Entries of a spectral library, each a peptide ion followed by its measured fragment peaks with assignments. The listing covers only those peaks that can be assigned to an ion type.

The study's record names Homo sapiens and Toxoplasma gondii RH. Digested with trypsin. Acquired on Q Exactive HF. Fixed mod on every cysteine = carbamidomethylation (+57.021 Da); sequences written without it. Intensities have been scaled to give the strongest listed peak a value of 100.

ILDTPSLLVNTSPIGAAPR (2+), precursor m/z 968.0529
199.181	2	a2
217.083	1	DT internal
227.176	2	b2
280.166	1	PSL-H2O internal
298.176	2	PSL internal
342.204	3	b3
411.259	3	PSLL internal
443.253	2	b4
471.269	3	y5
609.325	3	b6-H2O
627.337	3	b6
681.405	13	y7
722.412	3	b7-H2O
740.412	3	b7
853.499	1	b8
869.488	13	y9
983.529	66	y10
1082.599	74	y11
1178.645	6	y12-NH3
1195.680	63	y12
1308.762	13	y13
1395.797	18	y14
1475.832	6	y15-NH3
1492.853	100	y15
1708.921	13	y17
Chance of being right: 99%

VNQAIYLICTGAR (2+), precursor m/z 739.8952
214.119	1	b2
243.109	2	NQ internal
314.147	3	NQA internal
325.151	2	b3-NH3
342.178	4	b3
396.187	2	b4-NH3
404.226	1	y4
413.215	5	b4
427.230	1	NQAI internal
547.231	2	y5-NH3
564.257	9	y5
624.332	1	y11-H2O^2+
677.341	17	y6
790.426	26	y7
935.475	3	y8-H2O
953.489	100	y8
1066.574	63	y9
1137.611	49	y10
1248.648	3	y11-NH3
1265.675	14	y11
Chance of being right: 99%

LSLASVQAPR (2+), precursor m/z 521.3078
173.129	5	a2
175.119	6	y1
201.124	6	b2
255.146	4	y2-NH3
272.173	3	y2
296.198	5	b3-H2O
326.181	2	y3-NH3
343.207	3	y3
471.267	16	y4
553.312	3	y5-NH3
570.335	14	y5
657.370	73	y6
728.407	100	y7
841.493	47	y8
910.505	6	y9-H2O
928.525	53	y9
Chance of being right: 99%

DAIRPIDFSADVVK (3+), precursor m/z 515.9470
120.081	11	F immonium
129.103	7	y1-H2O
147.113	6	y1
159.077	6	a2
173.129	5	y3^2+
246.182	8	y2
274.105	5	SAD internal
286.140	3	ADV internal
373.171	5	SADV internal
482.273	6	RPID internal
531.320	23	y5
618.348	19	y6
623.839	7	y11^2+
764.396	100	b7-NH3
781.424	56	b7
1015.520	40	b9
Chance of being right: 90%

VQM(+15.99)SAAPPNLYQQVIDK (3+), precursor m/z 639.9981
129.103	6	y1-H2O
136.076	6	Y immonium
309.156	11	PPN internal
375.225	6	y3
586.263	11	b6-H2O
602.350	9	y5
604.278	33	b6
609.326	8	y10^2+
657.856	18	y11^2+
701.334	6	b7
713.386	18	y6-NH3
730.412	100	y6
893.476	44	y7
912.427	14	b9
1006.545	13	y8
1120.597	14	y9
1217.650	19	y10
Chance of being right: 99%